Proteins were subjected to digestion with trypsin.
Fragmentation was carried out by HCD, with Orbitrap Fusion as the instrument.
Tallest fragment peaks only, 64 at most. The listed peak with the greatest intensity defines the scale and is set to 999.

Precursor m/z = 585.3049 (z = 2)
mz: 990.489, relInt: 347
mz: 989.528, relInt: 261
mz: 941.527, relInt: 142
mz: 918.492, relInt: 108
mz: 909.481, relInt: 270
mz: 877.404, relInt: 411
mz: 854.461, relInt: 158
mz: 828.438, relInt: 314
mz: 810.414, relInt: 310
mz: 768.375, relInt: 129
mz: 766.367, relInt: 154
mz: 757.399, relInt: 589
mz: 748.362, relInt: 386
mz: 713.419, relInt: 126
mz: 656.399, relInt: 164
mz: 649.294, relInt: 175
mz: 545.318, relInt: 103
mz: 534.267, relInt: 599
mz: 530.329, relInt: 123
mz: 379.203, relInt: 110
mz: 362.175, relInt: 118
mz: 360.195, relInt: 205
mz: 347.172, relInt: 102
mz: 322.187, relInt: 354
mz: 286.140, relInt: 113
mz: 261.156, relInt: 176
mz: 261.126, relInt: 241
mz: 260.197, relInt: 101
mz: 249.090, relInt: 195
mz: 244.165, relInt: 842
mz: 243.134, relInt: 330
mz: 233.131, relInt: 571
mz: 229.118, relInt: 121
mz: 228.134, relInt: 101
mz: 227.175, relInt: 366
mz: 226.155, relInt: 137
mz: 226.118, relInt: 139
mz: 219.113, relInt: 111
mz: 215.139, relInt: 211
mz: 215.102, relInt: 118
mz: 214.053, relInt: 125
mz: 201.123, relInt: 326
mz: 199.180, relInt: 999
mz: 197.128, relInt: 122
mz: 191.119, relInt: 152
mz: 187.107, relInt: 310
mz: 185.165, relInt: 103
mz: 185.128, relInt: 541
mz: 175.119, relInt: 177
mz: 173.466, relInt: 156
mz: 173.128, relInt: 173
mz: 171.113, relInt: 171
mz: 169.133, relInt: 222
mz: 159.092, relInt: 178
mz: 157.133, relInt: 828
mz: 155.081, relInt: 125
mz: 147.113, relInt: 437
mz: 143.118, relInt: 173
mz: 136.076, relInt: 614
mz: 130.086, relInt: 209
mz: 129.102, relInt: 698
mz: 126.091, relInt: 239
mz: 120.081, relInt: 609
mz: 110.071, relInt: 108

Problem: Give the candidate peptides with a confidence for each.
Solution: M[+15.9949]LVSYNWLK (99%)

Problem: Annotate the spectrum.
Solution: 147.113 = y1, 260.197 = y2, 810.414 = y6, 909.481 = y7, 261.126 = b2, 360.195 = b3, 129.102 = y1-H2O, 130.086 = y1-NH3, 197.128 = b2-CH4SO, 233.131 = a2, 136.076 = Imm-Y, 159.092 = Imm-W

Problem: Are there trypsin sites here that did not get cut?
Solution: None.

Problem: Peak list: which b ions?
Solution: b2 and b3.

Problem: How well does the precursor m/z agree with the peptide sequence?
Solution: By calculation the m/z is 585.3048, which means an error of +0.2 ppm.